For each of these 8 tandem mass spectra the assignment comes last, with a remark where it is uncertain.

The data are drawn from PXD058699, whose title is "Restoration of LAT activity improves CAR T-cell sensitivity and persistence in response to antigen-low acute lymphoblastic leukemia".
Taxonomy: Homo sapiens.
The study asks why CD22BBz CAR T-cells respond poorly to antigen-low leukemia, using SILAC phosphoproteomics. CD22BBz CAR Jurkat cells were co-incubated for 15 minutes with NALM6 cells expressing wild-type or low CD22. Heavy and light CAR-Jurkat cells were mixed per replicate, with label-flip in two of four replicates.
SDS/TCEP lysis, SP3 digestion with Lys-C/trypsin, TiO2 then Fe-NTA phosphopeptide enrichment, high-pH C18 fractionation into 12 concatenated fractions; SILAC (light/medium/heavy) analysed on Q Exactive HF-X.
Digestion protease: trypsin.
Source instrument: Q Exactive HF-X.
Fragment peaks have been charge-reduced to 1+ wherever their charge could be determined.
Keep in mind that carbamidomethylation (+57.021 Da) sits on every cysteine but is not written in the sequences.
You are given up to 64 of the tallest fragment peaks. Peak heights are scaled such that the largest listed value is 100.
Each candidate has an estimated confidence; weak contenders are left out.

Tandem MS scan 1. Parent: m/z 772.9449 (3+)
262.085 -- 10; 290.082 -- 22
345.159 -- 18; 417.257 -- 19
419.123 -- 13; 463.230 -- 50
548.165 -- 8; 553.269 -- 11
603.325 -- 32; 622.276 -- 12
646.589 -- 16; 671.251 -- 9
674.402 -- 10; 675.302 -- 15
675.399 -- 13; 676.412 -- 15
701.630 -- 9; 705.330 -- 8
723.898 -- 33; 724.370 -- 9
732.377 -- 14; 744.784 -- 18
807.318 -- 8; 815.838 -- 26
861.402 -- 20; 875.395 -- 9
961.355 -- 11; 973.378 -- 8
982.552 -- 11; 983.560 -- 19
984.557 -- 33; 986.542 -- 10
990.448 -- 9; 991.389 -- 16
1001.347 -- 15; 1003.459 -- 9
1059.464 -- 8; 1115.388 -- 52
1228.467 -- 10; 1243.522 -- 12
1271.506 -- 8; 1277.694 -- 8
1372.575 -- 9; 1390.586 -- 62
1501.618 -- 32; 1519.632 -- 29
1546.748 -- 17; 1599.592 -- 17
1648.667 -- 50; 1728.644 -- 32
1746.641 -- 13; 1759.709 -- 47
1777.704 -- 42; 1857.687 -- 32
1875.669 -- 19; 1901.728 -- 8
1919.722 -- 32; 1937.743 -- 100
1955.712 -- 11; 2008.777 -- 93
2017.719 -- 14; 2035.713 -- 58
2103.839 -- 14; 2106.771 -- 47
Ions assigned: 1115.388: b10, 991.389: y9-H3PO4, 1001.347: b9, 2103.839: y19-H3PO4, 553.269: y5, 1228.467: b11
Proposed sequence: DSTSQHDDDNIS[Phospho]TTS[Phospho]GFSSR, 30%; or DSTSQHDDDNIST[Phospho]TS[Phospho]GFSSR, 15%; or DSTSQHDDDNIS[Phospho]TT[Phospho]SGFSSR, 15%; or DSTSQHDDDNIS[Phospho]T[Phospho]TSGFSSR, 10%
These differ only in where the modification sits.

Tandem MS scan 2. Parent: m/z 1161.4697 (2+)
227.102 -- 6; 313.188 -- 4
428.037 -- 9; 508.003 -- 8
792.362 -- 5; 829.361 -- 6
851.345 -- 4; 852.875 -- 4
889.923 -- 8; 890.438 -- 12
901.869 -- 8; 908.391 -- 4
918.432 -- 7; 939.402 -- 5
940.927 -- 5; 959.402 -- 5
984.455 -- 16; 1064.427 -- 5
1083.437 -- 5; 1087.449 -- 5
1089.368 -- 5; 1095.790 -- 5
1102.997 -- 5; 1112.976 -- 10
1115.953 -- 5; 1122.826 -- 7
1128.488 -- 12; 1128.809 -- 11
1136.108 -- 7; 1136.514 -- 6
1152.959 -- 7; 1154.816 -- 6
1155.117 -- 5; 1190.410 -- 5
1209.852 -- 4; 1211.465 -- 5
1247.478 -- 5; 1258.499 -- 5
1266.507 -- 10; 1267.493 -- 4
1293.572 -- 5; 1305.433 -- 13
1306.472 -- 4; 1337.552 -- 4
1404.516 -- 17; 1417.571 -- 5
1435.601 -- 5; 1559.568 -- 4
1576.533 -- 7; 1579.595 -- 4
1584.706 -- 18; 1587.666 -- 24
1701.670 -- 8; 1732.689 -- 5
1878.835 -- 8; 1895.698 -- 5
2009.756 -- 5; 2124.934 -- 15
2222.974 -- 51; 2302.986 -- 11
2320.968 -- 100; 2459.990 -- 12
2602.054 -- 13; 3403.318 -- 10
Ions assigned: 1404.516: y12, 1305.433: y11, 890.438: a8, 918.432: b8, 1152.959: precursor-NH3^2, 1190.410: y10, 1895.698: y16, 2009.756: y17, 1089.368: y9, 313.188: b3
Proposed sequence: NVVNYDNVVDTGSET[Phospho]DEEDK, 50%; or NVVNYDNVVDTGS[Phospho]ETDEEDK, 35%
These differ only in where the modification sits.

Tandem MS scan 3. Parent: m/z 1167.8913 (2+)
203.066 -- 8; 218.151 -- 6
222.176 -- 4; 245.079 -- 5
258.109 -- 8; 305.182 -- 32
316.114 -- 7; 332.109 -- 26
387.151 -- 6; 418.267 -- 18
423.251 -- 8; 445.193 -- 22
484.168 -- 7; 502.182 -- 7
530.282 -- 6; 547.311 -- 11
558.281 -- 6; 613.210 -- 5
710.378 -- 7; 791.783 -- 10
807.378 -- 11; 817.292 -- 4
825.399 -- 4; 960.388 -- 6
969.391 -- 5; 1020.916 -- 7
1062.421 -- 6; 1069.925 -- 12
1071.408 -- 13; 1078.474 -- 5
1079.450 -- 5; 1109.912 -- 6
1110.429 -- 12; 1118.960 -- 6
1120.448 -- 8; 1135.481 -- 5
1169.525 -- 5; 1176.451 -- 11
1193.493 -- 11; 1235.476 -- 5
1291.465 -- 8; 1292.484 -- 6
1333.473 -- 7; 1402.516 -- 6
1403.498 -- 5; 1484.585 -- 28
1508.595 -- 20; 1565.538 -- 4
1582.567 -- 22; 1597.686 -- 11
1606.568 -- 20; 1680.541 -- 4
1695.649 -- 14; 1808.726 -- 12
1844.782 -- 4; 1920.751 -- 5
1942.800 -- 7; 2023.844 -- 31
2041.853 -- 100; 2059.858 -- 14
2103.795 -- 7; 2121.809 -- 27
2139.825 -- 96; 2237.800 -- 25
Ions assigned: 305.182: y3, 1606.568: y14-H3PO4, 418.267: y4, 547.311: y5, 807.378: y7-H2O, 1176.451: y10-H3PO4, 1291.465: y11-H3PO4, 258.109: b3, 316.114: internal-GEE, 484.168: b5-H2O, 710.378: y6, 502.182: b5, 218.151: y2, 387.151: b4, 530.282: y5-NH3, 613.210: b6-H2O, 817.292: b8, 825.399: y7
Proposed sequence: AGEEDEGEEDS[Phospho]DS[Phospho]DYEISAK, 99%

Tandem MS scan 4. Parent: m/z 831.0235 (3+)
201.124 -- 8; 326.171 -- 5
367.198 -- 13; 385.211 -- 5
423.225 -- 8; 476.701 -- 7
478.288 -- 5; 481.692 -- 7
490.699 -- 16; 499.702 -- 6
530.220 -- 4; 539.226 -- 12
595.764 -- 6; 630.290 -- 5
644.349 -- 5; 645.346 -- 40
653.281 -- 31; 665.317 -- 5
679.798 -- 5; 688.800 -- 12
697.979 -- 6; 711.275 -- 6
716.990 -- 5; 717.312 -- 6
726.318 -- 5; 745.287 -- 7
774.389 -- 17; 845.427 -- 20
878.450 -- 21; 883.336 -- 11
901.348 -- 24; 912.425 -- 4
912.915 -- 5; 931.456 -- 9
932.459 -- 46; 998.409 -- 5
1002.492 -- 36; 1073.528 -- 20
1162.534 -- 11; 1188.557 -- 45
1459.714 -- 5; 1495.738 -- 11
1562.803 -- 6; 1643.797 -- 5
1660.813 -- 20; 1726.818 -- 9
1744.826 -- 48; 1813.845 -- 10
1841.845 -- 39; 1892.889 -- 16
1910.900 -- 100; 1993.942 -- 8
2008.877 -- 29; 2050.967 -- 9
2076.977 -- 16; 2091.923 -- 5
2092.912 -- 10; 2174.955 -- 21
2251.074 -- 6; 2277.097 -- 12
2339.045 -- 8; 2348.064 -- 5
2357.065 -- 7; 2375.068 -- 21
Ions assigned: 1910.900: y17-H3PO4, 1744.826: y15, 2008.877: y17, 878.450: y7, 1813.845: y16-H3PO4, 2092.912: y18-H3PO4+i, 1726.818: y15-H2O, 201.124: b2, 478.288: y3, 385.211: b4-H3PO4, 2091.923: y18-H3PO4, 630.290: y10^2
Proposed sequence: LSTT[Phospho]PS[Phospho]PTSSLHEDGVEDFRR, 70%; or LST[Phospho]TPS[Phospho]PTSSLHEDGVEDFRR, 5%
These differ only in where the modification sits.

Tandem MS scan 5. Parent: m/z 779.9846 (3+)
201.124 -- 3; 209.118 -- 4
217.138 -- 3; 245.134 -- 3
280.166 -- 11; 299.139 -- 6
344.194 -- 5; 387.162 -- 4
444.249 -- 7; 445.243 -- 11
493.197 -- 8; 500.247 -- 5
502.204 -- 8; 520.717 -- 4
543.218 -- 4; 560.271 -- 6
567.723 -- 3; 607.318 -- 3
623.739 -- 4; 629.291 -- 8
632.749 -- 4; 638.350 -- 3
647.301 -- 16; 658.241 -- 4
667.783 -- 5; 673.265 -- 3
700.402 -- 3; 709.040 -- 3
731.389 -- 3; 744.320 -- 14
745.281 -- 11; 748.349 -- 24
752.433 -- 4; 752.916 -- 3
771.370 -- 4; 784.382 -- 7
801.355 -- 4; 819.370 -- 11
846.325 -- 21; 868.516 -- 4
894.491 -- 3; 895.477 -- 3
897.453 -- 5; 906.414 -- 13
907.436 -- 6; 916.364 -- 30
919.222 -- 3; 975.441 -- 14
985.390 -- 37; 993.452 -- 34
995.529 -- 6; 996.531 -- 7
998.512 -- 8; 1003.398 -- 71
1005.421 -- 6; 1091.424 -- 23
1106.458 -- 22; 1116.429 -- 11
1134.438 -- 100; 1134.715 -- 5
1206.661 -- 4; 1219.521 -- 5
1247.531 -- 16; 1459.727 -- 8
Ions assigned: 1134.438: b10, 1003.398: b9, 985.390: b9-H2O, 993.452: y11-H3PO4, 916.364: b8, 748.349: y8-H3PO4, 1091.424: y11, 846.325: y8, 1247.531: b11, 647.301: y7-H3PO4, 744.320: b6, 906.414: y10-H3PO4, 745.281: y7, 445.243: y5-H3PO4, 1116.429: b10-H2O, 629.291: b5, 493.197: b9-H2O^2, 502.204: b9^2, 560.271: y6-H3PO4, 344.194: y4-H3PO4, 500.247: b4, 1219.521: a11, 667.783: b12^2, 387.162: b3, 543.218: y5, 658.241: y6, 201.124: y2-NH3, 567.723: b10^2, 245.134: internal-MI, 217.138: internal-MI-CO
Proposed sequence: RDDIEDGDSMISSATSDTGS[Phospho]AK, 90%; or RDDIEDGDSMISSATSDT[Phospho]GSAK, 10%
These differ only in where the modification sits.

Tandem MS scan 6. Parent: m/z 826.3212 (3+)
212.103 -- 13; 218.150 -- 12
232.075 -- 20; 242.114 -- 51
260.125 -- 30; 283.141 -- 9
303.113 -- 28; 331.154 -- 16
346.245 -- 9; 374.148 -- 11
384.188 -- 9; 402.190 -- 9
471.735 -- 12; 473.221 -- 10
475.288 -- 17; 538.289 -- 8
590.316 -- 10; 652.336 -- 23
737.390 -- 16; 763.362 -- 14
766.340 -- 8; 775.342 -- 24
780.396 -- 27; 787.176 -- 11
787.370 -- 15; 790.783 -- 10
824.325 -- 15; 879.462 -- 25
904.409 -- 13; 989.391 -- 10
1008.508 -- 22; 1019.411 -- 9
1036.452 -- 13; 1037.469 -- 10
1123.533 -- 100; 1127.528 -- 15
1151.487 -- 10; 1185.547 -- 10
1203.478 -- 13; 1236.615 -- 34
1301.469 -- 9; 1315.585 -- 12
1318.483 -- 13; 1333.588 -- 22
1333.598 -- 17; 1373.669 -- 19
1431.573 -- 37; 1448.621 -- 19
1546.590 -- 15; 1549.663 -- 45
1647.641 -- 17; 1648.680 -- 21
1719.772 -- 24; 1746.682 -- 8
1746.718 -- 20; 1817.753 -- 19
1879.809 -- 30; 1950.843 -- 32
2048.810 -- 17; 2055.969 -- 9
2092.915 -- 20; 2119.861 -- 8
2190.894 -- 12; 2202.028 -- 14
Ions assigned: 242.114: b3-H2O, 1431.573: y12-H3PO4, 260.125: b3, 303.113: internal-AAC, 1746.718: y15-H3PO4, 1817.753: y16-H3PO4, 1647.641: y14-H3PO4, 475.288: y4, 2048.810: y18-H3PO4, 737.390: y6, 1546.590: y13-H3PO4, 824.325: y14-H3PO4^2, 1318.483: y11-H3PO4, 1036.452: y9-H3PO4, 218.150: y2, 2190.894: y20-H3PO4, 374.148: internal-AAAC, 590.316: y5, 989.391: y17-H3PO4^2, 1151.487: y10-H3PO4, 1019.411: y8, 384.188: b5-H2O, 346.245: y3, 2119.861: y19-H3PO4
Proposed sequence: TSAAACAVTDLS[Phospho]DDS[Phospho]DFDEKAK, 98%

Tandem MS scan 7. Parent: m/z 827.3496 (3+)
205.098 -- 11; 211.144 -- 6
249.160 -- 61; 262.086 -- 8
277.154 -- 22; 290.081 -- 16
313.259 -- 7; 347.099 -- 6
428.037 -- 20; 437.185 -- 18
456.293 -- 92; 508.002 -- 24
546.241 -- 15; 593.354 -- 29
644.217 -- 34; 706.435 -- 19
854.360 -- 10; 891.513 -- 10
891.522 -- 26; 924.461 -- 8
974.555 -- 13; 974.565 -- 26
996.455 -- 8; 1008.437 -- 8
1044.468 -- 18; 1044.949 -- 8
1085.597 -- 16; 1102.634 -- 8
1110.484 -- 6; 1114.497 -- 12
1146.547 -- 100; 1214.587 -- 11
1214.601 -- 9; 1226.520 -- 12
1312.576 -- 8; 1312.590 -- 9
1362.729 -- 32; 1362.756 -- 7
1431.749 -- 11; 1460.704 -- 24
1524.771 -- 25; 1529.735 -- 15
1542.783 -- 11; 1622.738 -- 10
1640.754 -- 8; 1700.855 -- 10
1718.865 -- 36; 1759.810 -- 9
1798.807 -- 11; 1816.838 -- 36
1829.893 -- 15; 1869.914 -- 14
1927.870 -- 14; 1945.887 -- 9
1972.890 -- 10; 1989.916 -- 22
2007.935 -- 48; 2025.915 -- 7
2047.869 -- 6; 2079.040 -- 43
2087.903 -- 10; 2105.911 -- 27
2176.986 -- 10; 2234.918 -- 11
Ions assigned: 456.293: y4, 249.160: a2, 1816.838: y16-H3PO4, 1362.729: y12-H3PO4, 593.354: y5, 2105.911: y18-H3PO4, 1460.704: y12, 277.154: b2, 706.435: y6, 437.185: b3, 1529.735: y13-H3PO4, 974.555: y9-H3PO4, 891.513: y8, 1759.810: y15-H3PO4, 1945.887: y17-H3PO4, 347.099: internal-CEG
Proposed sequence: YLCEGTES[Phospho]PYQT[Phospho]GQLHPAIR, 85%; or YLCEGT[Phospho]ESPYQT[Phospho]GQLHPAIR, 10%
These differ only in where the modification sits.

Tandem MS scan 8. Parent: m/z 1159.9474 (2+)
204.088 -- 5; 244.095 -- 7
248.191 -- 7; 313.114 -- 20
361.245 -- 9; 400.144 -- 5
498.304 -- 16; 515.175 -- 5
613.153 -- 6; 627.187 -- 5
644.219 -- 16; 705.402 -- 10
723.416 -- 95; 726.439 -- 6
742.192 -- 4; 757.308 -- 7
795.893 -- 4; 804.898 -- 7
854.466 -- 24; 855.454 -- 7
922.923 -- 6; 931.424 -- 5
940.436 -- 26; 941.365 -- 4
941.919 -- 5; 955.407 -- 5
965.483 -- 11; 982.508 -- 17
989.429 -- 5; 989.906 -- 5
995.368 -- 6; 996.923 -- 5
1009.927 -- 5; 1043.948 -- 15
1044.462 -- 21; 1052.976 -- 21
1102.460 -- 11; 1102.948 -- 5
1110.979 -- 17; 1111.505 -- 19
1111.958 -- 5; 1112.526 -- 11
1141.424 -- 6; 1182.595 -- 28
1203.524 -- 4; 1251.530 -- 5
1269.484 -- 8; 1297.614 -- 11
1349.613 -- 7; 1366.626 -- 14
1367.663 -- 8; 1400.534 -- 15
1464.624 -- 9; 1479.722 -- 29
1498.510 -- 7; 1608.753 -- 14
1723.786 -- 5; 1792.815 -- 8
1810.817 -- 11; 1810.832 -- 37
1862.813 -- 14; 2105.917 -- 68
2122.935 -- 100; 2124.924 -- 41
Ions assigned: 723.416: y6, 1810.832: y16-H3PO4, 1479.722: y13-H3PO4, 1182.595: y10, 854.466: y7, 313.114: b3-H3PO4, 982.508: y8, 1110.979: precursor-H3PO4^2, 644.219: b6-H3PO4, 498.304: y4, 1366.626: y12-H3PO4, 1608.753: y14-H3PO4, 965.483: y8-NH3, 1297.614: y11, 705.402: y6-H2O, 361.245: y3, 1464.624: y12, 1498.510: b13-H3PO4, 757.308: b7-H3PO4, 244.095: b2, 804.898: y14-H3PO4^2, 613.153: b5, 515.175: b5-H3PO4, 989.429: y17-H3PO4^2, 1723.786: y15-H3PO4, 400.144: b4-H3PO4, 742.192: b6
Proposed sequence: NES[Phospho]SDEIS[Phospho]DAEQMPQHTLK, 65%; or NESS[Phospho]DEIS[Phospho]DAEQMPQHTLK, 30%
These differ only in where the modification sits.